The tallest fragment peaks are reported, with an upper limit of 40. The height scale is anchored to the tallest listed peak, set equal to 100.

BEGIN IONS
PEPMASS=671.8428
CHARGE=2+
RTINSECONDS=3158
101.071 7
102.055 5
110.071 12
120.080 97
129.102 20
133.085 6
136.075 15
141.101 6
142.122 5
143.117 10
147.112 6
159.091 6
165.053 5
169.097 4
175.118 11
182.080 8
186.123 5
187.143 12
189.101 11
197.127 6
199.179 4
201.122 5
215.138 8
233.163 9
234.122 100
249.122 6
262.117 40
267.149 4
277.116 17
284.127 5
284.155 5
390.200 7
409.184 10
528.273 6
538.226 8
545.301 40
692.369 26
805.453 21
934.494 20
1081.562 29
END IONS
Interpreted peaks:
175.12: y1 +R
545.30: y5
692.37: y6 +F
805.45: y7 +L
934.49: y8 +E
1081.56: y9 +F
262.12: b2 +[Carbamidomethyl]-GF
409.18: b3 +F
538.23: b4 +E
528.27: y5-NH3
234.12: a2
249.12: int(FE-CO)
277.12: int(FE)
390.20: int(FEL)
102.06: E immonium
120.08: F immonium
Sequence: [Carbamidomethyl]-GFFELFPSVSR
Conf.: likely
Neutral mass: 1341.671 Da

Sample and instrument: Conditions of this sample: genotype: wild type; material: liver. Protein digestion was performed with trypsin. Method used for fragmentation: HCD.